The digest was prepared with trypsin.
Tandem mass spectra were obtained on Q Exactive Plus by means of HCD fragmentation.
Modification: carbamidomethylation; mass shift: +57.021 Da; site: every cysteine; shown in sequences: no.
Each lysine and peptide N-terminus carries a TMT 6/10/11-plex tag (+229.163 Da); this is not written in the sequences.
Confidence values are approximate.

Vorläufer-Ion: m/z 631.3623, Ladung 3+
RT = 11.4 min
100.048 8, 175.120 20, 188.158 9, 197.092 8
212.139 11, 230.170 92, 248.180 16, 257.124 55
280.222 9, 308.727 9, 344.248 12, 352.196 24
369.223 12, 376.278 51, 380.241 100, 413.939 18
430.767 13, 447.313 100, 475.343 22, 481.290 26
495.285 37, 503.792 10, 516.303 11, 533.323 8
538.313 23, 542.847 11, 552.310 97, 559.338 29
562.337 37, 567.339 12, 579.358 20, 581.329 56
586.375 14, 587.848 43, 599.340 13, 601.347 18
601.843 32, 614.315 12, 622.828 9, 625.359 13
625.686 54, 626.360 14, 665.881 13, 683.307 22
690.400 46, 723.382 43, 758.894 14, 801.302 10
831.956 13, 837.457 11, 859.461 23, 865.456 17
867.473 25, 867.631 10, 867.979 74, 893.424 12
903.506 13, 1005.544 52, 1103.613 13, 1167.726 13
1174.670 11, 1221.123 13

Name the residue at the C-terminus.
K (lysine).

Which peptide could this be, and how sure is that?
#1 GKDTENVQDAK - 0.99

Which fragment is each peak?
376.278 is y1 | 447.313 is y2 | 562.337 is y3 | 690.400 is y4 | 903.506 is y6 | 380.241 is b3++ | 430.767 is b4++ | 495.285 is b5++ | 1103.613 is b6 | 552.310 is b6++ | 601.843 is b7++ | 665.881 is b8++ | 723.382 is b9++ | 758.894 is b10++ | 625.359 is prec-H2O+++ | 625.686 is prec-NH3+++ | 230.170 is tag ion

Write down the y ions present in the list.
y1, y2, y3, y4 and y6.

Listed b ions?
b3, b4, b5, b6, b7, b8, b9 and b10.